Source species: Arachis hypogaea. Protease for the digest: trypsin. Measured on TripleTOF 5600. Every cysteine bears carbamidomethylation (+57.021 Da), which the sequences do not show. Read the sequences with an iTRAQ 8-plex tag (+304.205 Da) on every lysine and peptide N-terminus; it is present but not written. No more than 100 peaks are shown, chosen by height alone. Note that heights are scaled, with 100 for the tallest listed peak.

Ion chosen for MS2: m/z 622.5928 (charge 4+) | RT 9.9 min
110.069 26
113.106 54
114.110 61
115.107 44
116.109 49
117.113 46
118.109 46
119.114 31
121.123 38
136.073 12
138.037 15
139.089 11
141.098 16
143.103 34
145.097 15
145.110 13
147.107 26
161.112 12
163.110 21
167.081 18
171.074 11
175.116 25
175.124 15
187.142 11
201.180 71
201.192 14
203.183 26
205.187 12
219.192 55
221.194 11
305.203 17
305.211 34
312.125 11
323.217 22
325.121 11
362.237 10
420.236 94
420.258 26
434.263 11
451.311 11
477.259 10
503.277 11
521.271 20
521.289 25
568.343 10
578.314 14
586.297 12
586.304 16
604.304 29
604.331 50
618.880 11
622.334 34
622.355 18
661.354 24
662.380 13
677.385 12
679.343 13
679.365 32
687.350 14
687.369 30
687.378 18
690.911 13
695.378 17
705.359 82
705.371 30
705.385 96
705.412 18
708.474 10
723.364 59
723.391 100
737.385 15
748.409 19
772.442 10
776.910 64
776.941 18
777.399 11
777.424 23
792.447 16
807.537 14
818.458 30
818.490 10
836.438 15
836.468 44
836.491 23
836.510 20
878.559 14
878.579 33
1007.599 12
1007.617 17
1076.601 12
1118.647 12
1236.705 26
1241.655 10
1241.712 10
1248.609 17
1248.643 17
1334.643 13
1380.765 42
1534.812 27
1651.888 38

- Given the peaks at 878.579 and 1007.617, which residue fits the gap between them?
  They sit 129.038 apart, and that matches glutamate (E) (residue mass 129.043).

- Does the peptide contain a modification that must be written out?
  Modifications to report: none.

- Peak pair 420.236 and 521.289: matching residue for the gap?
  It works out to 101.053, which fits threonine (T) (residue mass 101.048).

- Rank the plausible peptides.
  DTTTIVGDGSTQEAVTKR
Estimated confidence: confident

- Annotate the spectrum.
  m/z 113.106: tag reporter
m/z 114.110: tag reporter
m/z 115.107: tag reporter
m/z 116.109: tag reporter
m/z 117.113: tag reporter
m/z 118.109: tag reporter
m/z 119.114: tag reporter
m/z 121.123: tag reporter
m/z 175.116: y1
m/z 305.211: intact tag
m/z 420.236: b1
m/z 503.277: b2-H2O
m/z 521.289: b2
m/z 568.343: y7²⁺
m/z 604.331: b3-H2O
m/z 662.380: y9²⁺
m/z 705.371: b4-H2O
m/z 708.474: y3
m/z 723.391: b4
m/z 748.409: y11²⁺
m/z 776.910: y12²⁺
m/z 807.537: y4
m/z 818.458: b5-H2O
m/z 836.468: b5
m/z 878.579: y5
m/z 1007.617: y6
m/z 1118.647: y7-NH3
m/z 1236.705: y8
m/z 1380.765: y10
m/z 1534.812: y12-H2O
m/z 1651.888: y13

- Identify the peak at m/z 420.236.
  The ion b1 accounts for m/z 420.236: the first residue (D), charge 1+.

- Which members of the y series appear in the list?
  y1, y3, y4, y5, y6, y7, y8, y9, y10, y11, y12 and y13.

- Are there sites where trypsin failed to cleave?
  Missed after K17; count 1.

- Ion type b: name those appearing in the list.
  b1, b2, b4 and b5.